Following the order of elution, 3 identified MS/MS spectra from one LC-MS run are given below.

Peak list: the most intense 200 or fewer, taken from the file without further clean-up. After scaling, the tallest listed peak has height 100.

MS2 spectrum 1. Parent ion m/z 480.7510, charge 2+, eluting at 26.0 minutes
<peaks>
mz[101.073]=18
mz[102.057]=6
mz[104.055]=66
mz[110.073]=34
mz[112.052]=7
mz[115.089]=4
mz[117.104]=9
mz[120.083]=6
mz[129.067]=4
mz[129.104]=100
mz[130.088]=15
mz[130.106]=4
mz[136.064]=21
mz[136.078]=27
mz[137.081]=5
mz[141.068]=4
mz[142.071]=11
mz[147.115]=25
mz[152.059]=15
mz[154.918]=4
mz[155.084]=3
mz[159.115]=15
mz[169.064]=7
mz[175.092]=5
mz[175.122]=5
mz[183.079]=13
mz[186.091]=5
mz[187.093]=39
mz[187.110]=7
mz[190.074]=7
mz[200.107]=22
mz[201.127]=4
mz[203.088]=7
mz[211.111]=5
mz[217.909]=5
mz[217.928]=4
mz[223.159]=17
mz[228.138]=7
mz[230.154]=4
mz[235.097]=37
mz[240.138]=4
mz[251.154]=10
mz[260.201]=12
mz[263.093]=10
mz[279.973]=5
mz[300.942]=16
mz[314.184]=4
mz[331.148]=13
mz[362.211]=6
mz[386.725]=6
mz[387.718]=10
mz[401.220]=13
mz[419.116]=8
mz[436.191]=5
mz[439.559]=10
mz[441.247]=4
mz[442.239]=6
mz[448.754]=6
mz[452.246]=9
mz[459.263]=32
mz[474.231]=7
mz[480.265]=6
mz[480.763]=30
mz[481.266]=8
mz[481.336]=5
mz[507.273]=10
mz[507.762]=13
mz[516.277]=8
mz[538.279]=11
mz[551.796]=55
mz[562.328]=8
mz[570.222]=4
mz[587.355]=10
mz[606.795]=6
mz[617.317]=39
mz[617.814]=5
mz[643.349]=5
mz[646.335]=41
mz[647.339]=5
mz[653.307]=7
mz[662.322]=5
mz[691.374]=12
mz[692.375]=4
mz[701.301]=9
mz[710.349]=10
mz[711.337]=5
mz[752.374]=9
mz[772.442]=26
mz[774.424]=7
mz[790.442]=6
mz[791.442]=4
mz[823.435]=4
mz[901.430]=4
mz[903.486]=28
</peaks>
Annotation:
147.115: y1
260.201: y2
710.349: y6
823.435: y7
251.154: b2
701.301: b6
129.104: y1-H2O
130.088: y1-NH3
223.159: a2
448.754: precursor-CH4SO++
104.055: immonium M
110.073: immonium H
130.106: y1-H2O M+1
Peptide call: HITM[Oxidation]SDLK (0.95)
Share of listed intensity explained: 26%

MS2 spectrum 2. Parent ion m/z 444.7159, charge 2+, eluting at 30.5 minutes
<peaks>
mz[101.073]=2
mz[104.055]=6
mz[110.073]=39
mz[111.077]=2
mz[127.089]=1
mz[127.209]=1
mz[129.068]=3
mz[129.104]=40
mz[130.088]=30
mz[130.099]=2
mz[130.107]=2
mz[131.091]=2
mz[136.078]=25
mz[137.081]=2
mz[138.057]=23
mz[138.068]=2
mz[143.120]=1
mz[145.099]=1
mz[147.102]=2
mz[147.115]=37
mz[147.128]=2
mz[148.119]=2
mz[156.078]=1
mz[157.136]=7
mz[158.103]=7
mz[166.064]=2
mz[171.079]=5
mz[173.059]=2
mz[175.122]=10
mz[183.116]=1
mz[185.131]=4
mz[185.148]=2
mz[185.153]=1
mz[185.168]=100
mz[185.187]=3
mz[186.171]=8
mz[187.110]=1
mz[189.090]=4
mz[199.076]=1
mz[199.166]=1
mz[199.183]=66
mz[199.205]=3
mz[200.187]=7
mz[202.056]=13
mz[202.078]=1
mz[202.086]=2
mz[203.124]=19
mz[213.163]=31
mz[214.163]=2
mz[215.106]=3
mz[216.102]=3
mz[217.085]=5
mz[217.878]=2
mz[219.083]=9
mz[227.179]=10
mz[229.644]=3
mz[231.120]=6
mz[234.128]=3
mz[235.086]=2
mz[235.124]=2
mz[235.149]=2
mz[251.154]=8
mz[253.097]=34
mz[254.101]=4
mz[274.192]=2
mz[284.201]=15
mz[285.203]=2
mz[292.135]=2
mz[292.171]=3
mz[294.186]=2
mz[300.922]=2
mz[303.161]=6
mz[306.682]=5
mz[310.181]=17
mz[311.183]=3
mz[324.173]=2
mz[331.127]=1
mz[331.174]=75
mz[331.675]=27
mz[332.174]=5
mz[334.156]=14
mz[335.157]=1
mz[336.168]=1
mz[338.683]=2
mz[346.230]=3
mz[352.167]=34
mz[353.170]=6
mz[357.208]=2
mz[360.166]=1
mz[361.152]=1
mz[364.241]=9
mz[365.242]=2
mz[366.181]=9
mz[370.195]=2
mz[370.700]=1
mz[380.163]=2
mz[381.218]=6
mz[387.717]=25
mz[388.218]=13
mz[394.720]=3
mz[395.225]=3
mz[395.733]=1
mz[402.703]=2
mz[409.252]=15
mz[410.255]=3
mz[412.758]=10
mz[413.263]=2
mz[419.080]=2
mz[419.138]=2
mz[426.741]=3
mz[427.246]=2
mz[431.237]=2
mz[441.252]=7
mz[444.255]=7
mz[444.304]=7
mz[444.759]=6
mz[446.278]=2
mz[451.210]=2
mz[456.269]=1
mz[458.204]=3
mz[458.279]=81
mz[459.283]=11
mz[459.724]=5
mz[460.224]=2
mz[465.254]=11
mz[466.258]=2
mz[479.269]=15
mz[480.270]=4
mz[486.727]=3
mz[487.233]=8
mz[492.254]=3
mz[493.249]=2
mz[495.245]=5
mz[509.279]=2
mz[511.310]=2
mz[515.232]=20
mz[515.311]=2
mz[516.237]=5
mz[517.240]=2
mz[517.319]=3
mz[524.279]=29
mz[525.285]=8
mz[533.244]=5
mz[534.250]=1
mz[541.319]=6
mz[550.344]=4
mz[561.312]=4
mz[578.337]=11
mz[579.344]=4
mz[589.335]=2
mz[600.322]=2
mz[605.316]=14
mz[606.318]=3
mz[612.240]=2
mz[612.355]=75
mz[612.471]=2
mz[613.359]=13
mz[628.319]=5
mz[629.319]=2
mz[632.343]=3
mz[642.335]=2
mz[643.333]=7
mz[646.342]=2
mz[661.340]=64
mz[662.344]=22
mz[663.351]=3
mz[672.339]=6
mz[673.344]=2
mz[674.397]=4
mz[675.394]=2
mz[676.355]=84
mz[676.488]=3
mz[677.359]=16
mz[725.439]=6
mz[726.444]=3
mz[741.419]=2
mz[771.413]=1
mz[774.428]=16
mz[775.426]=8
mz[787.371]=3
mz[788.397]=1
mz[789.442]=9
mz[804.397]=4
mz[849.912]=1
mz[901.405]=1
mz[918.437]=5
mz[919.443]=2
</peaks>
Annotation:
147.115: y1
294.186: y2
381.218: y3
509.279: y4
672.339: y5
787.371: y6
217.085: b2
129.104: y1-H2O
130.088: y1-NH3
492.254: y4-NH3
199.076: b2-H2O
189.090: a2
101.073: immonium Q
136.078: immonium Y
130.107: y1-H2O M+1
131.091: y1-NH3 M+1
137.081: immonium Y M+1
148.119: y1 M+1
673.344: y5 M+1
Peptide call: TDYQSFK (0.90)
Share of listed intensity explained: 10%
Probable co-eluting peptide: MVIANGDDDKVR, charge 3, m/z 444.90; its peaks: y1 175.122, b2 231.120, y2 274.192, y4 517.319, y5 632.343, y7 804.397, y8 918.437

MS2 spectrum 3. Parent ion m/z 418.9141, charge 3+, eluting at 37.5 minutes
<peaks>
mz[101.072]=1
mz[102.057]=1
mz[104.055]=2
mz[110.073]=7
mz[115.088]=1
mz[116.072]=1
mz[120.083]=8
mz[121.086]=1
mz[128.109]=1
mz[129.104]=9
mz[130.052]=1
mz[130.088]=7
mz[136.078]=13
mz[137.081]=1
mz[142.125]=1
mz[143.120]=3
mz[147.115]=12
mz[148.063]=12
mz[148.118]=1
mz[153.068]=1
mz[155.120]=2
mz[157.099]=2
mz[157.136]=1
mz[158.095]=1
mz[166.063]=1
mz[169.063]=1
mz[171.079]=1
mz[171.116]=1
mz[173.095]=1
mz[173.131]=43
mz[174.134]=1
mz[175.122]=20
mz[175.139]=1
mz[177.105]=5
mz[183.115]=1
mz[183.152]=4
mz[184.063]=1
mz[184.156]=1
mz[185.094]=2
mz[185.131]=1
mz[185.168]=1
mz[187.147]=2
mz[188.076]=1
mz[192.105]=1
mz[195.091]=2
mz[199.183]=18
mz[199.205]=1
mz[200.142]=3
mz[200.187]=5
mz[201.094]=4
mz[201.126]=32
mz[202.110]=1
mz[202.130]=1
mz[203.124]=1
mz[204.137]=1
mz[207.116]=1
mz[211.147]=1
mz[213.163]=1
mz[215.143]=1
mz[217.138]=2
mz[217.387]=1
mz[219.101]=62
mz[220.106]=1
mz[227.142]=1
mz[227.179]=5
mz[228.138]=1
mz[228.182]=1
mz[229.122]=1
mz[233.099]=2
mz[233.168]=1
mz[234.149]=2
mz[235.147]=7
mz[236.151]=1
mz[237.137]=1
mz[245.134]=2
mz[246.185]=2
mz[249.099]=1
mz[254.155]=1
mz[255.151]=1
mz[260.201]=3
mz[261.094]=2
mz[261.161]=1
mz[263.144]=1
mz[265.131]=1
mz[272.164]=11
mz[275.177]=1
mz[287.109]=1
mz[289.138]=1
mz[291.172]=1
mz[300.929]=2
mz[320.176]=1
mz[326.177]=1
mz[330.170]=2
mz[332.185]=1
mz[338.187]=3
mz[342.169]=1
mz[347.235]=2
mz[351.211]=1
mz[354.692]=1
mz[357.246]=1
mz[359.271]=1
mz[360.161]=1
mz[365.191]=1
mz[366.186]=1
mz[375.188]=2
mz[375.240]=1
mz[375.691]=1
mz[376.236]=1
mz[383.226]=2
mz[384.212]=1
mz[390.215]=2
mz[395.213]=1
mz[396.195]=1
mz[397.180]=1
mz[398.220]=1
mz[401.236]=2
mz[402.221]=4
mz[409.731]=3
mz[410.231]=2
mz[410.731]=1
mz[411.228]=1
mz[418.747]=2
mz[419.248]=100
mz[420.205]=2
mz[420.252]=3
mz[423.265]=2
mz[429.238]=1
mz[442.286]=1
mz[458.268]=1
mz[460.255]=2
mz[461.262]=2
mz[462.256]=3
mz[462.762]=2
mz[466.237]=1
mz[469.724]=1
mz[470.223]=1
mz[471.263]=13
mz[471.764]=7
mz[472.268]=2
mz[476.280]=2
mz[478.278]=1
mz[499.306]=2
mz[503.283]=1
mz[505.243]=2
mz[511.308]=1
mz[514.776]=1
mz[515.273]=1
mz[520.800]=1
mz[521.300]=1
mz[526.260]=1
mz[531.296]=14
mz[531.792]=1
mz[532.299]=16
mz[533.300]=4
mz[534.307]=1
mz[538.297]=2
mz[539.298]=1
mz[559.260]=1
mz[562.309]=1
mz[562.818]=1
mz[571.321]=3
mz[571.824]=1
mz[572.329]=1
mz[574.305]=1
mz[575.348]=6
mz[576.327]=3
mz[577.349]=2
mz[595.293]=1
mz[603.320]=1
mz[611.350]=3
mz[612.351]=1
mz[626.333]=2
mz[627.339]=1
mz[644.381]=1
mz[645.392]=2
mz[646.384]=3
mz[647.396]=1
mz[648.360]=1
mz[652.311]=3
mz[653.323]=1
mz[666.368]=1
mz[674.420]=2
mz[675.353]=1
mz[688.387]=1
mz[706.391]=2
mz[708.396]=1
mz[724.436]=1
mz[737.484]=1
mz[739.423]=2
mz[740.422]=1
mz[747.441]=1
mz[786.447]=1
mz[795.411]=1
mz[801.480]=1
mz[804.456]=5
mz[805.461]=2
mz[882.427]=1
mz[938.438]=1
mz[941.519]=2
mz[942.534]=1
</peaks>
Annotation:
147.115: y1
260.201: y2
347.235: y3
476.280: y4
646.384: y6
747.441: y7
804.456: y8
941.519: y9
471.263: y9++
520.800: y10++
571.321: y11++
215.143: b2
666.368: b7
129.104: y1-H2O
130.088: y1-NH3
458.268: y4-H2O
786.447: y8-H2O
462.256: y9-H2O++
562.309: y11-H2O++
562.818: y11-NH3++
217.138: b4-H2O++
648.360: b7-H2O
187.147: a2
102.057: immonium E
110.073: immonium H
148.118: y1 M+1
462.762: y9-H2O++ M+1
471.764: y9++ M+1
472.268: y9++ M+2
521.300: y10++ M+1
571.824: y11++ M+1
572.329: y11++ M+2
805.461: y8 M+1
Peptide call: ITVHGTGIESLK (0.90)
Share of listed intensity explained: 15%

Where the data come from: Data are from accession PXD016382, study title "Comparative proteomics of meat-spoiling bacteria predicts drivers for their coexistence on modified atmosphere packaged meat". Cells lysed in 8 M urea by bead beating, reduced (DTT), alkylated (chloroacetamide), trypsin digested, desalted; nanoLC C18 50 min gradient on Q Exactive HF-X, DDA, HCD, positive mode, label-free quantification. Recorded for this sample: material: bacterial cells; medium: meat simulation medium; time: exponential growth phase. Protein digestion was performed with trypsin. Instrument: Q Exactive HF-X, HCD.